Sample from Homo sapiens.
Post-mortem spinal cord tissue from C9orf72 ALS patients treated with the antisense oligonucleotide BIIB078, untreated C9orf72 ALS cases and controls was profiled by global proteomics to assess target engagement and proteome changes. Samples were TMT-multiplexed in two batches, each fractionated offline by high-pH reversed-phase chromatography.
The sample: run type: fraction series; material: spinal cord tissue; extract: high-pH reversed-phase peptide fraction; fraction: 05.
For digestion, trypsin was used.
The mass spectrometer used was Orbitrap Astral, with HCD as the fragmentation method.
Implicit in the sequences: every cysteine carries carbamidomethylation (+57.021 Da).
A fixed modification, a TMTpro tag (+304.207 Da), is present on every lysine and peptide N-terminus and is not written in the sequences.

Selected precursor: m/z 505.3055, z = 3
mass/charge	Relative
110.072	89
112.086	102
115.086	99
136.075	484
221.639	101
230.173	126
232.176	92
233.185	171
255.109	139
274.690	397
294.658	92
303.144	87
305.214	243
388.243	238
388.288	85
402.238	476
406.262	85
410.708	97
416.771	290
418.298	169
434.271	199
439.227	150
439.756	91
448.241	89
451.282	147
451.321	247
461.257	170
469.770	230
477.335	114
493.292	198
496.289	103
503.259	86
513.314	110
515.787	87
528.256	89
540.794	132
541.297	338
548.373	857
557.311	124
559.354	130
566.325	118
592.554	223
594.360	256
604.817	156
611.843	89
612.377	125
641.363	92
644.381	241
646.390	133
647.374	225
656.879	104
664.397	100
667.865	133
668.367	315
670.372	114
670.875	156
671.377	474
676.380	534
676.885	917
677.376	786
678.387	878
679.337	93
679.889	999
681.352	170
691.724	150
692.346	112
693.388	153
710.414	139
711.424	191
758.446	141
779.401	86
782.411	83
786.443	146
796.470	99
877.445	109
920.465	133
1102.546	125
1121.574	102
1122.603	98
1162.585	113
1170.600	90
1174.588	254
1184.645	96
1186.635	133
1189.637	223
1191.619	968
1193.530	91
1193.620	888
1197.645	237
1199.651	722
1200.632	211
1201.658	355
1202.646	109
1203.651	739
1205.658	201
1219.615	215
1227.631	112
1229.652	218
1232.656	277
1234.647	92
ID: LNDRYPK
ID confidence: high
Calculated mass: 1512.8910 Da; Precursor mass error: +2.4 ppm; Cleavages seen: 5 of 6; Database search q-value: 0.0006; Order taken from the database: N2-D3
Ions assigned: 112.086 (imm R-NH3), 136.075 (imm Y), 274.690 (y2++), 305.214 (intact tag), 402.238 (b4++), 418.298 (b1+), 434.271 (y4++), 451.321 (y1+), 548.373 (y2+), 647.374 (b3+), 786.443 (b4-NH3+)